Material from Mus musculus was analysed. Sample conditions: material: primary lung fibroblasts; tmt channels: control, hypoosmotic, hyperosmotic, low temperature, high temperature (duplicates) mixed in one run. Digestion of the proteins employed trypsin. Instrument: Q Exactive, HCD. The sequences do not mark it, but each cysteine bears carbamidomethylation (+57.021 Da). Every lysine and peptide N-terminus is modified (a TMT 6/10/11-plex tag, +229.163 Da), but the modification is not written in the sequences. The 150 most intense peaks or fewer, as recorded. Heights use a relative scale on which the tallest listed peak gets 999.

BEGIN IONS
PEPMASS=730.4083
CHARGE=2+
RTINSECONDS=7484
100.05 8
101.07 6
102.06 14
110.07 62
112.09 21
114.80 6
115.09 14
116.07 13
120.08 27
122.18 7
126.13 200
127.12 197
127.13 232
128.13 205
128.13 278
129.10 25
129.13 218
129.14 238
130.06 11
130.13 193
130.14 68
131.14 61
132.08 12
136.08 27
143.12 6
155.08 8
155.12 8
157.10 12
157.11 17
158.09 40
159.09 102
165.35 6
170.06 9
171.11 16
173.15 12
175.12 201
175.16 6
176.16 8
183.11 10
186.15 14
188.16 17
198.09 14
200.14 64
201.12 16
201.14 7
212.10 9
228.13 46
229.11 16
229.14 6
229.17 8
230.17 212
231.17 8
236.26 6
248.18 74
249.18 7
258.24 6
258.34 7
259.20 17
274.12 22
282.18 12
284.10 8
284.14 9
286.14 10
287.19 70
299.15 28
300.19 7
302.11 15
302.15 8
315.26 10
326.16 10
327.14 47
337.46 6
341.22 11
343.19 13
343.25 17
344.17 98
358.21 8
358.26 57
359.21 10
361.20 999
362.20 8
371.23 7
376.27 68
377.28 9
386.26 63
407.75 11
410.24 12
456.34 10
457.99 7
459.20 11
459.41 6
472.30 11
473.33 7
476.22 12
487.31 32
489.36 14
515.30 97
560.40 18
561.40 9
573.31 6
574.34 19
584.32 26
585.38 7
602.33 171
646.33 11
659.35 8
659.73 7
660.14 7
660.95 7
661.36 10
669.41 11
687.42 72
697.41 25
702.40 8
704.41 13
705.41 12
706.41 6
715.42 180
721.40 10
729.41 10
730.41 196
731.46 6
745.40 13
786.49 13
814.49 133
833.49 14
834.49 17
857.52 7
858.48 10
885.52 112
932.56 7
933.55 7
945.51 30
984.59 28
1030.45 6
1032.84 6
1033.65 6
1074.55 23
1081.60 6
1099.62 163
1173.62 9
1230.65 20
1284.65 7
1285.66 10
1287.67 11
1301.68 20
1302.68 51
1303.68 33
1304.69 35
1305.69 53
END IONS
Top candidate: GVESIVAVDWR, 0.99
Elemental formula: C63[13C]4H107N16[15N]O19; Error: -0.9 ppm; Backbone bonds with an ion: 10 of 10; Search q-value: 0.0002; Protein: Eukaryotic translation initiation factor 2D (Eif2d, Q61211); Location: 325-335; Observed mass: 1458.802 Da
Peaks accounted for: y(1) 175.12, y(2) 361.20, y(3) 476.22, y(5) 646.33, y(6) 745.40, y(7) 858.48, y(8) 945.51, y(9) 1074.55, y(10) 1173.62, b(1) 287.19, b(2) 386.26, b(3) 515.30, b(4) 602.33, b(5) 715.42, b(6) 814.49, b(7) 885.52, b(8) 984.59, b(9) 1099.62, y(1)-H2O 157.11, y(1)-NH3 158.09, y(2)-H2O 343.19, y(2)-NH3 344.17, y(3)-NH3 459.20, b(4)-H2O 584.32, b(5)-H2O 697.41, b(9)-H2O 1081.60, a(1) 259.20, a(2) 358.26, a(3) 487.31, a(4) 574.34, a(5) 687.42, a(6) 786.49, a(7) 857.52, p-H2O++ 721.40, p++ 730.41, VA-CO internal 143.12, VA internal 171.11, SI-H2O internal 183.11, SI internal 201.12, DW-CO internal 274.12, SIV-H2O internal 282.18, AVD internal 286.14, SIV internal 300.19, DW internal 302.11, SIVA internal 371.23, immonium E 102.06, immonium R-NH3 112.09, immonium W 159.09, tag ion 230.17, tag reporter 126.13, tag reporter 127.12, tag reporter 127.13, tag reporter 128.13, tag reporter 128.13, tag reporter 129.13, tag reporter 129.14, tag reporter 130.13, tag reporter 130.14, tag reporter 131.14, tag ion iso1 231.17, y(2) iso1 362.20